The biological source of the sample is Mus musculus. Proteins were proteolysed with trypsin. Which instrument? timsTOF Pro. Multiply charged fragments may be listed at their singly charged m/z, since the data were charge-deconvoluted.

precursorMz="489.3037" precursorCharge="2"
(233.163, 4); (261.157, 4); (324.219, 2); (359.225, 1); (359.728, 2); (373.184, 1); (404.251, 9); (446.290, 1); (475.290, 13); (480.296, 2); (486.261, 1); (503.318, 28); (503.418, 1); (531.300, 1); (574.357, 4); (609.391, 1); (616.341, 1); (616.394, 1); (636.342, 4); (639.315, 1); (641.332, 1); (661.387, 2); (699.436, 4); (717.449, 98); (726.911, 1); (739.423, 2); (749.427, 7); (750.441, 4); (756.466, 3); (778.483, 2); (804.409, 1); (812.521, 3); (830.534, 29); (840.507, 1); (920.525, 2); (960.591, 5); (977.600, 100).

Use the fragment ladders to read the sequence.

The 2+ precursor at m/z 489.3037 corresponds to a neutral mass of 976.593 Da.

y-ion series, C-terminus onward, starting at 19.018 (water plus a proton):
y ion 404.251: +385.233 = an unread stretch
y ion 503.318: +99.067 = V
y ion 717.449: +214.131 = a gap that could be L/I + T
y ion 830.534: +113.085 = L/I
Subtract the last y ion from the whole peptide (MH+): 147.07 = F

The b series is read from the N-terminus and starts from a proton (1.007):
b2 261.157: +260.150 = a gap that could be F + L/I
b ion 475.290: +214.133 = a gap that could be L/I + T
b ion 574.357: +99.067 = V
b ion 661.387: +87.030 = S
Taking water and the last b ion from MH+ leaves 298.20 = an unread stretch

Putting the steps together: FL[214.133 Da]VS[298.20 Da]. This is not a full sequence. L stands for leucine or isoleucine, which have the same mass.

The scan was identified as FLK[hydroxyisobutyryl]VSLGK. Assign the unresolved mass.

The gap of 214.133 is K[hydroxyisobutyryl], calculated 214.132.
The gap of 298.20 is LGK, calculated 298.200.
Whole peptide: calculated 976.596 Da, measured 976.593.

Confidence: 90%
Ion assignments: 233.163 is a2+; 261.157 is b2+; 359.225 is y6++; 404.251 is y4+; 475.290 is b3+; 480.296 is precursor-H2O++; 503.318 is y5+; 574.357 is b4+; 661.387 is b5+; 699.436 is y6-H2O+; 717.449 is y6+; 756.466 is b6-H2O+; 812.521 is y7-H2O+; 830.534 is y7+; 977.600 is precursor+